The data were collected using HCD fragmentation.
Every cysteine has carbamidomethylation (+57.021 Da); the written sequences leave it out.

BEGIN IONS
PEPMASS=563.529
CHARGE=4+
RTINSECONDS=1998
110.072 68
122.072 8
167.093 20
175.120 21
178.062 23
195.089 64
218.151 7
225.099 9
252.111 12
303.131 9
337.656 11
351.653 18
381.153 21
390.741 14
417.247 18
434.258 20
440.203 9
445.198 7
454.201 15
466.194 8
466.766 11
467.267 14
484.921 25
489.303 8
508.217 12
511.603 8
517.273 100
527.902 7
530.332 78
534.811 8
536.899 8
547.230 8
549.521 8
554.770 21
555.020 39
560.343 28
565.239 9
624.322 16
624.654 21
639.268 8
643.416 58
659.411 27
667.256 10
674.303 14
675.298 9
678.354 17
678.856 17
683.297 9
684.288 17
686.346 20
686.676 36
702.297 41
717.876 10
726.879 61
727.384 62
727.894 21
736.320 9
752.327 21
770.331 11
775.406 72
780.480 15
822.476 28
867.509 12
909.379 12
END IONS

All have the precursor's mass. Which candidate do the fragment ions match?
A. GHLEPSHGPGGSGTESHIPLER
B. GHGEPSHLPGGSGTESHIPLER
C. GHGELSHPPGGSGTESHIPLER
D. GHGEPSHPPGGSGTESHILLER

D, that is, GHGEPSHPPGGSGTESHILLER. Number of matched b and y ions: 4 for A, 12 for B, 7 for C and 23 for D.

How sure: 99%
Ions assigned:
110.072  H immonium
167.093  a2
175.120  y1
195.089  b2
225.099  int. SH
252.111  b3
303.131  int. GSGT
351.653  b7^2
381.153  b4
390.741  y6^2
417.247  y3
434.258  y7^2
484.921  y14^3
517.273  y15^3
530.332  y4
536.899  b17^3
547.230  b6-H2O
565.239  b6
624.322  y18^3
624.654  y18^3 iso1
643.416  y5
674.303  a7
678.354  y13^2
678.856  y13^2 iso1
684.288  b7-H2O
686.346  y20^3
686.676  y20^3 iso1
702.297  b7
717.876  y14-H2O^2
726.879  y14^2
727.384  y14^2 iso1
736.320  b16^2
775.406  y15^2
780.480  y6
867.509  y7